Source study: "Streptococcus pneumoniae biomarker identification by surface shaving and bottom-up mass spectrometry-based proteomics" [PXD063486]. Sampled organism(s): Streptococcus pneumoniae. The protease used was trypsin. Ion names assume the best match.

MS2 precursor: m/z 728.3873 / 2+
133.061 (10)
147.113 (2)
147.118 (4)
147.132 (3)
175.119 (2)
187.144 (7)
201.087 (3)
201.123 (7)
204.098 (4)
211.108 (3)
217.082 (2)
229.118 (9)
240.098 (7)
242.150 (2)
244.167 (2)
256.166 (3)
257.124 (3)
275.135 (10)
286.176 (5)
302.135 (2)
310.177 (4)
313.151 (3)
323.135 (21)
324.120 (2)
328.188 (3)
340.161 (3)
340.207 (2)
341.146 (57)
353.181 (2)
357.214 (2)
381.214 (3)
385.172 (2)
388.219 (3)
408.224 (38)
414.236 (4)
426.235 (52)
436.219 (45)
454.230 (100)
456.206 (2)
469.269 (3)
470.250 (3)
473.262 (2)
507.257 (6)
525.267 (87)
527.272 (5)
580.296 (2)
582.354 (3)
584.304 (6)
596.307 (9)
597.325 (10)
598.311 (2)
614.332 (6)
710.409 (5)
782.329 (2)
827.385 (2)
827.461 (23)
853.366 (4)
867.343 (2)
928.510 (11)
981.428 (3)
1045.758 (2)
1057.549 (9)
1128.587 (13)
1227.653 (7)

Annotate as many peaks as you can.
147.113 [y1], 201.123 [a2], 211.108 [b2-H2O], 229.118 [b2], 244.167 [y2], 310.177 [b3-H2O], 328.188 [b3], 381.214 [b4-H2O], 414.236 [y8^2], 614.332 [y12^2], 827.461 [y8], 928.510 [y9], 1057.549 [y10], 1128.587 [y11], 1227.653 [y12]

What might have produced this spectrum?
EVVAETPSAEAKPK (near certain)

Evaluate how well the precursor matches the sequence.
That is an error of -1.1 ppm, since the calculated m/z is 728.3881.

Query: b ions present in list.
b2 and b3.